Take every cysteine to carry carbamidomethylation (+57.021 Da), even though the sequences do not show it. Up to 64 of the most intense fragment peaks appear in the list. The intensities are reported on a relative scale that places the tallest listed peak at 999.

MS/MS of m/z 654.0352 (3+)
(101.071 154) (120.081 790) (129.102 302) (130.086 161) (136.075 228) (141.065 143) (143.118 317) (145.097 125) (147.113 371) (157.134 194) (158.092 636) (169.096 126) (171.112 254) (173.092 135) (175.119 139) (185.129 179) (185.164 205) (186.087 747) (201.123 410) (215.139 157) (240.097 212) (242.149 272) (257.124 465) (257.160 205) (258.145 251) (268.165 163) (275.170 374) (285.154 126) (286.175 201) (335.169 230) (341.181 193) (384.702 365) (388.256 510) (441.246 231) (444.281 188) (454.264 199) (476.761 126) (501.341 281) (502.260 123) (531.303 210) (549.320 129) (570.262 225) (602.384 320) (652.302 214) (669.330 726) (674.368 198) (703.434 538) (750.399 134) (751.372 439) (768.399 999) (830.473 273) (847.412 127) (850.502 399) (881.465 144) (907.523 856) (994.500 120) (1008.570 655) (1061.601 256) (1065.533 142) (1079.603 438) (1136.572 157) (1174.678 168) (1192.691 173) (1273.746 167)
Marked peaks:
mz,ion
147.113,y1 +K
275.170,y2 +Q
388.256,y3 +I
501.341,y4 +I
602.384,y5 +T
703.434,y6 +T
850.502,y7 +F
907.523,y8 +G
454.264,y8^2
1008.570,y9 +T
1079.603,y10 +A
1192.691,y11 +I
186.087,b2 +NA
257.124,b3 +A
570.262,b6 +QQG
669.330,b7 +V
768.399,b8 +V
129.102,y1-H2O
130.086,y1-NH3
257.160,y2-H2O
258.145,y2-NH3
1061.601,y10-H2O
531.303,y10-H2O^2
1174.678,y11-H2O
1273.746,y12-H2O
240.097,b3-NH3
652.302,b7-NH3
751.372,b8-NH3
158.092,a2
145.097,int(AT-CO)
157.134,int(IA-CO)
173.092,int(AT)
185.129,int(IA)
215.139,int(TI)
242.149,int(IQ)
268.165,int(IAT-H2O)
285.154,int(QGV)
286.175,int(IAT)
101.071,immonium Q
120.081,immonium F
Suggested sequence: NAAQQGVVIATGFTTIIQK 99%
Modifications: none; Elemental formula: C87H146N24O27; Monoisotopic mass: 1959.0789 Da; Observed mass: 1959.084 Da; Termini: one end was not made by the enzyme; Residues the ladder does not order: N1-A2, Q4-G6

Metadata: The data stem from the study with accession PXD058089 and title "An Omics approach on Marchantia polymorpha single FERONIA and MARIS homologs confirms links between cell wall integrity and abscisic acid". Sampled organism(s): Marchantia polymorpha. The sample: run type: fraction series; material: thallus with rhizoids; pooled conditions: Tak-1, Tak-2, Mpfer-1, Mpmri-1; extract: strong cation exchange fractionation; fraction: SCX fraction 7. The digestion used trypsin. The spectra come from Q Exactive Plus, and fragmentation was by HCD.